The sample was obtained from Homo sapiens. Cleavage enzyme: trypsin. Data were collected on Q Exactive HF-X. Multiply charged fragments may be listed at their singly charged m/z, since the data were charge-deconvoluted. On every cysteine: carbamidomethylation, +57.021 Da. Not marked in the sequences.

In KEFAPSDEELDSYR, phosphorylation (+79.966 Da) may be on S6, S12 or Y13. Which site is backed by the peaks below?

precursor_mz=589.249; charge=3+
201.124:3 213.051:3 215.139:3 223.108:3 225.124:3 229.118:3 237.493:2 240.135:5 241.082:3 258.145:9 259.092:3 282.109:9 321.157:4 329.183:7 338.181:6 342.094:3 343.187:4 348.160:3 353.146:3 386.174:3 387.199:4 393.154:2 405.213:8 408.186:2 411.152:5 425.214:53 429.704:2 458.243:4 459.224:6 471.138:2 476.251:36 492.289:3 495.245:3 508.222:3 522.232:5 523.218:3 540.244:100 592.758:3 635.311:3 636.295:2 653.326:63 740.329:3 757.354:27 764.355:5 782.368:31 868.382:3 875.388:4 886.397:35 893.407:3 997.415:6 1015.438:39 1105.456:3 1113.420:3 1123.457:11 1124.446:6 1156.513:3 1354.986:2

The modification must be on S6, not on S12, to fit y3 at 425.214, y4 at 540.244 and y5 at 653.326. Ion(s) y3 at 425.214, y4 at 540.244 and y5 at 653.326: match for S6, no match for Y13. So it is S6: KEFAPS[Phospho]DEELDSYR.

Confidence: 99%
Interpreted peaks: 201.124 [internal LD-CO]; 229.118 [internal LD]; 240.135 [b2-H2O]; 241.082 [internal EE-H2O]; 258.145 [b2]; 259.092 [internal EE]; 321.157 [y2-NH3]; 338.181 [y2]; 387.199 [b3-H2O]; 405.213 [b3]; 408.186 [y3-NH3]; 425.214 [y3]; 458.243 [b4-H2O]; 459.224 [b4-NH3]; 476.251 [b4]; 508.222 [b9-H3PO4^2+]; 522.232 [y4-H2O]; 523.218 [y4-NH3]; 540.244 [y4]; 635.311 [y5-H2O]; 636.295 [y5-NH3]; 653.326 [y5]; 757.354 [b7-H3PO4]; 764.355 [y6-H2O]; 782.368 [y6]; 886.397 [b8-H3PO4]; 893.407 [y7-H2O]; 1015.438 [b9-H3PO4]; 1113.420 [b9]